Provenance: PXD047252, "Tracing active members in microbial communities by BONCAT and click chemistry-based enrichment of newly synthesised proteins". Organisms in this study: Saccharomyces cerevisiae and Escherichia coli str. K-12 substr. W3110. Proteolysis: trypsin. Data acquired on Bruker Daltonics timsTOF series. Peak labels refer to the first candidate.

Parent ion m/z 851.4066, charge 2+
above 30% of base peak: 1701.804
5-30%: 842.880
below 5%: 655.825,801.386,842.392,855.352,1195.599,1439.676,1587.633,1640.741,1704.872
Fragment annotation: y11++ 655.825, p-H2O++ 842.392, p-NH3++ 842.880, b7 855.352, y10 1195.599, y12 1439.676, p 1701.804
Suggested sequence: YVEDNYATKEDAKR (90%)
Elemental formula: C73H112N20O27; Error: -1.1 ppm; Matched intensity: 95%; Neutral mass: 1700.799 Da; Order not fixed by the main ion series: Y1-V2, N5-A7, T8-R14